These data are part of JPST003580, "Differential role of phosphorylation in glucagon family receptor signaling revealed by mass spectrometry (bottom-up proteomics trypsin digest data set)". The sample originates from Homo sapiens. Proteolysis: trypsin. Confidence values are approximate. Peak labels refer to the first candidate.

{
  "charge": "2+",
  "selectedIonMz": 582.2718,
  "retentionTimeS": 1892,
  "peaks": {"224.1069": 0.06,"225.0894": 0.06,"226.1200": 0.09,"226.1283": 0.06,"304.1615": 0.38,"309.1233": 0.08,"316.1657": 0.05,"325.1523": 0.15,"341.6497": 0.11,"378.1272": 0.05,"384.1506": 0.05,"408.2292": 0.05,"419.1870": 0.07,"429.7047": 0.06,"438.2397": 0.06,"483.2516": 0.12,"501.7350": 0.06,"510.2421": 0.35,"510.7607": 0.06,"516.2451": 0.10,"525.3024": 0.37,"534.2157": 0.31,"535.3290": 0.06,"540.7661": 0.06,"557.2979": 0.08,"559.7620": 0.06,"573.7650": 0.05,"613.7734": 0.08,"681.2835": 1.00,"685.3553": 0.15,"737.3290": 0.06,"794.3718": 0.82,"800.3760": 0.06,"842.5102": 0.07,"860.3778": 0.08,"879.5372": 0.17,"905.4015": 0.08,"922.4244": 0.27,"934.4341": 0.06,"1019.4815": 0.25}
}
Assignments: 304.1615: y2+ +ER; 419.1870: y3+ +D; 534.2157: y4+ +D; 681.2835: y5+ +F; 794.3718: y6+ +I; 922.4244: y7+ +Q; 1019.4815: y8+ +P; 510.2421: y8++; 483.2516: b4+; 860.3778: b7+ +FDD; 905.4015: y7-NH3+; 501.7350: y8-NH3++; 226.1200: int(PQ); 378.1272: int(FDD)
Putative IDs:
- [Carbamidomethyl]-SPQIFDDER - 0.85
- other - 0.15
Bonds covered: 7 of 8
Organism: Homo sapiens
Order taken from the database: E8-R9